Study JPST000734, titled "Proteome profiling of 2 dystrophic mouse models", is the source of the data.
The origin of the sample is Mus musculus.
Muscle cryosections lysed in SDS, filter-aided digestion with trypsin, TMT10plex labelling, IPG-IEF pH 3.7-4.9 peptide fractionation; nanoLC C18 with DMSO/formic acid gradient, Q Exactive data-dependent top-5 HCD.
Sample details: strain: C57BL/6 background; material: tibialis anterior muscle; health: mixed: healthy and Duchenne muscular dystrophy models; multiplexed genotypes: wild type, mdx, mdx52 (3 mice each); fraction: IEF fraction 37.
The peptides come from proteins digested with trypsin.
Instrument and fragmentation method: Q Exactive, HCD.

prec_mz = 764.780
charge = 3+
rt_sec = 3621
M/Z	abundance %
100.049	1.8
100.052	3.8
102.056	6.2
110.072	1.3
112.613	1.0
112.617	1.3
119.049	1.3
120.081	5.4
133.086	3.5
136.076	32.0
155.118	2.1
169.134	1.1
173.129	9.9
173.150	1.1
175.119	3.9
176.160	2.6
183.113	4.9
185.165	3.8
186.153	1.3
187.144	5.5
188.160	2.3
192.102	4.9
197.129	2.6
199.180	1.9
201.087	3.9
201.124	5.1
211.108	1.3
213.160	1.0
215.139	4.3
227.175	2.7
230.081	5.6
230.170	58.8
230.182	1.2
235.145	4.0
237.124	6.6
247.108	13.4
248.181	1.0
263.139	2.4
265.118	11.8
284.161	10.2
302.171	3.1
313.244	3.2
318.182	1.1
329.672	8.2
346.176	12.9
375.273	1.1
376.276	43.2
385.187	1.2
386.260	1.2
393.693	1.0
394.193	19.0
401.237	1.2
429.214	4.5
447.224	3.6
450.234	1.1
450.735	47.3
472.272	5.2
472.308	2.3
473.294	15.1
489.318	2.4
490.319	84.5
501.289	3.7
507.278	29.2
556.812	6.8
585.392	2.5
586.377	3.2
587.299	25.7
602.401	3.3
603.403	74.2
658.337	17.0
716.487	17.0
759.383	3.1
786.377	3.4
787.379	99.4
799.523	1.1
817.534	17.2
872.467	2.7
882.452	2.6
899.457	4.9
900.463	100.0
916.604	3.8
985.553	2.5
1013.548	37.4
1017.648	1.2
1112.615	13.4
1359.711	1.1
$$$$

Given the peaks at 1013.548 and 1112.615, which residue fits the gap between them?
Gap: 99.067 | Match: valine (V) | Residue mass: 99.068

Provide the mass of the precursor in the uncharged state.
The calculation (m/z − 1.00728) × 3 returns 2291.318 Da.

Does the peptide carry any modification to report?
Yes, the peptide is modified: a TMT 6/10/11-plex tag on the N-terminus and a TMT 6/10/11-plex tag on K17.

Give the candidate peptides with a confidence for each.
[TMT6plex]-NGADAELLVYTVTLINK[TMT6plex] [99%]

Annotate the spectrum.
m/z 376.276: y1
m/z 490.319: y2
m/z 603.403: y3
m/z 716.487: y4
m/z 817.534: y5
m/z 916.604: y6
m/z 1017.648: y7
m/z 401.237: b2
m/z 472.272: b3
m/z 587.299: b4
m/z 658.337: b5
m/z 787.379: b6
m/z 900.463: b7
m/z 1013.548: b8
m/z 1112.615: b9
m/z 472.308: y2-H2O
m/z 473.294: y2-NH3
m/z 585.392: y3-H2O
m/z 586.377: y3-NH3
m/z 799.523: y5-H2O
m/z 882.452: b7-H2O
m/z 1359.711: b11-NH3
m/z 759.383: a6
m/z 872.467: a7
m/z 985.553: a8
m/z 173.129: TV-CO internal
m/z 183.113: TV-H2O internal
m/z 185.165: LV-CO internal
m/z 187.144: TL-CO internal
m/z 197.129: TL-H2O internal
m/z 199.180: LL-CO internal
m/z 201.087: AE internal
m/z 201.124: TV internal
m/z 213.160: LV internal
m/z 215.139: TL internal
m/z 227.175: LL internal
m/z 235.145: VY-CO internal
m/z 237.124: YT-CO internal
m/z 247.108: YT-H2O internal
m/z 263.139: VY internal
m/z 265.118: YT internal
m/z 284.161: TVT-H2O internal
m/z 302.171: TVT internal
m/z 102.056: E immonium
m/z 136.076: Y immonium
m/z 230.170: tag ion